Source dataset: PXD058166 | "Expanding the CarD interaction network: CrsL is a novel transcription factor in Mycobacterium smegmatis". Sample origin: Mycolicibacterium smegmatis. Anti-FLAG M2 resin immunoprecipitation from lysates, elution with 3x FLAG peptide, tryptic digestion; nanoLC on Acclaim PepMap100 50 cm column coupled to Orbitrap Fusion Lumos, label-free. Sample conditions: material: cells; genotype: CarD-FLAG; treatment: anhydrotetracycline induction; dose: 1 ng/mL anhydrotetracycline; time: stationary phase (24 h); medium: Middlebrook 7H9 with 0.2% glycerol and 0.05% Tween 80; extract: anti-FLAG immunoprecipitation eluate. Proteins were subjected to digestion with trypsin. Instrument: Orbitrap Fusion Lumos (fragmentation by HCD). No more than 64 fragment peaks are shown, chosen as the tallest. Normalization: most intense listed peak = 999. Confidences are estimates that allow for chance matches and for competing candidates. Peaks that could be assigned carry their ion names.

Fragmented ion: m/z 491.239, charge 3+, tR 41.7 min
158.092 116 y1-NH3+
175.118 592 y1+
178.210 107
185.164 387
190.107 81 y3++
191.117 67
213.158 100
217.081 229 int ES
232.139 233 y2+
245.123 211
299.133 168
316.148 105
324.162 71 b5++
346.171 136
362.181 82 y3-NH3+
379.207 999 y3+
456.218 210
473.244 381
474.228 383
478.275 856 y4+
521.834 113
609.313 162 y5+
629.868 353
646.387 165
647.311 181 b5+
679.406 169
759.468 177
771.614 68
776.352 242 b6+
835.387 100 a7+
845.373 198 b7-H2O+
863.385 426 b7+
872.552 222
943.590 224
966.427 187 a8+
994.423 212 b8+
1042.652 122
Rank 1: FDRIDESMVFGR
Reliability: 99%
PTMs: none | Formula: C64H98N18O20S | Backbone bonds with an ion: 7 of 11 | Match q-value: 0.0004 | Residues the ladder does not order: F1-D5